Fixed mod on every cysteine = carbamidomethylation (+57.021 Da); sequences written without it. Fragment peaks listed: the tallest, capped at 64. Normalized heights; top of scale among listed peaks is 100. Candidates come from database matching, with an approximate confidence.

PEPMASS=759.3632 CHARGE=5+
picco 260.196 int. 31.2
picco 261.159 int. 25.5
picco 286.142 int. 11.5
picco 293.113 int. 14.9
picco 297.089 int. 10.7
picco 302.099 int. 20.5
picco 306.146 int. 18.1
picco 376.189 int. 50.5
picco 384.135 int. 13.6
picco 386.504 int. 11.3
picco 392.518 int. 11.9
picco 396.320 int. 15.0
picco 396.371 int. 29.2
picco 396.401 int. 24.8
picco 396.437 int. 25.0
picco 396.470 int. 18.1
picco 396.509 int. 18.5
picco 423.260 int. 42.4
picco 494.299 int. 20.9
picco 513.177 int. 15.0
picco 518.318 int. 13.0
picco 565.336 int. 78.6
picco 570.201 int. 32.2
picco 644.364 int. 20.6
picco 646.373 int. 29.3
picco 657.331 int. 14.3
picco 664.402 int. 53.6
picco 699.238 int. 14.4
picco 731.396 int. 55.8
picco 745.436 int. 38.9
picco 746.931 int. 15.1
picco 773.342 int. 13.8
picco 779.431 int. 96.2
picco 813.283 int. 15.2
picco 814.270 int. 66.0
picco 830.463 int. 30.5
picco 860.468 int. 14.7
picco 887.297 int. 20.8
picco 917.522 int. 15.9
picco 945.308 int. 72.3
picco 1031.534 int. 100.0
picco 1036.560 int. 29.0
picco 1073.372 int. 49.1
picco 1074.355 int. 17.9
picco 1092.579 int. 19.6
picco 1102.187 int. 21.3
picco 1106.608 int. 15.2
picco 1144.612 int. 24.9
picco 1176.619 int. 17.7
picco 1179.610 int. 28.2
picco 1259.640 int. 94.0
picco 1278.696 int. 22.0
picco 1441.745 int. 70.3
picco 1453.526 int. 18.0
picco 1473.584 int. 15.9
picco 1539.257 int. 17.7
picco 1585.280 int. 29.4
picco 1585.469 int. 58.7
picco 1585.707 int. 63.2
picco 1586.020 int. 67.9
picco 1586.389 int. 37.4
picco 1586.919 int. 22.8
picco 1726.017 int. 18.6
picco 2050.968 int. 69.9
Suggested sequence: N(deam)ADMHEDMQETAVHTAAAALDKYEIEKDVAAYIK (prob. 0.90)
Explained intensity: 38%
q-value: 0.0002
Source protein: Probable dynein light chain (Q94748)
Location: 10-43
Protein's organism: Schistosoma mansoni
Order not fixed by the main ion series: N1-D3, M4-H5, E10-V13, H14-K22, E24-I25, E26-K27, I33-K34
Peak annotations: y2 at 260.196; DVA internal at 286.142; b3 at 302.099; AAY internal at 306.146; DMH internal at 384.135; y3 at 423.260; y4 at 494.299; DMHE internal at 513.177; y5 at 565.336; b5 at 570.201; y6 at 664.402; b6 at 699.238; y7 at 779.431; b7 at 814.270; b8 at 945.308; y9 at 1036.560; b9 at 1073.372; y11 at 1278.696; y12 at 1441.745; b13 at 1473.584; y28-NH3++ at 1539.257

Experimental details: Sample from Schistosoma mansoni. Experimental condition: material: esophageal fragment; time: adult, 45 days after mouse infection. Digestion enzyme: trypsin.